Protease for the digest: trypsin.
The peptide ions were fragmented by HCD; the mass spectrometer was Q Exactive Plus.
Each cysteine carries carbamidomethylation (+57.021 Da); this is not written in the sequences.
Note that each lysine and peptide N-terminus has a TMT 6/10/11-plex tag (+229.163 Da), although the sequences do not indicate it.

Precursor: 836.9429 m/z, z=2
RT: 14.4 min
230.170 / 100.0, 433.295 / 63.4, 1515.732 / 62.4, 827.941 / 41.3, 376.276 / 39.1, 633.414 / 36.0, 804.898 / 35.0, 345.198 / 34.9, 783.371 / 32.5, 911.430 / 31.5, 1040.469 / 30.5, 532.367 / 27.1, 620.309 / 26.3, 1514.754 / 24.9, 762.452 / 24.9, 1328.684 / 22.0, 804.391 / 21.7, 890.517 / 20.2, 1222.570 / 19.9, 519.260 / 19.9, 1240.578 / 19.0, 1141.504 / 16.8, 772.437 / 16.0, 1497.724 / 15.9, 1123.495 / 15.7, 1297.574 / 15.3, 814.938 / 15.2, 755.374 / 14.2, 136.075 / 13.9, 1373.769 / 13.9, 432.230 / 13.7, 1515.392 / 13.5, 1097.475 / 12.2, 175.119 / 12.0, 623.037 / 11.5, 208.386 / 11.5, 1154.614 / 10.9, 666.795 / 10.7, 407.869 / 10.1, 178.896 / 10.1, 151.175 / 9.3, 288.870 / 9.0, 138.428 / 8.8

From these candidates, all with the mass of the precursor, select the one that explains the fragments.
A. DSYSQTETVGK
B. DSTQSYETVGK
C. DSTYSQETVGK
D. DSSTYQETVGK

D; DSSTYQETVGK. b and y ions that find a matching peak: 12 for A, 12 for B, 14 for C and 17 for D.

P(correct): 0.99
Peak annotations: 136.075 -> imm Y | 230.170 -> intact tag | 345.198 -> b1+ | 376.276 -> y1+ | 432.230 -> b2+ | 433.295 -> y2+ | 519.260 -> b3+ | 532.367 -> y3+ | 620.309 -> b4+ | 633.414 -> y4+ | 755.374 -> a5+ | 762.452 -> y5+ | 783.371 -> b5+ | 827.941 -> precursor-H2O++ | 890.517 -> y6+ | 911.430 -> b6+ | 1040.469 -> b7+ | 1123.495 -> b8-H2O+ | 1141.504 -> b8+ | 1154.614 -> y8+ | 1222.570 -> b9-H2O+ | 1240.578 -> b9+ | 1328.684 -> y10+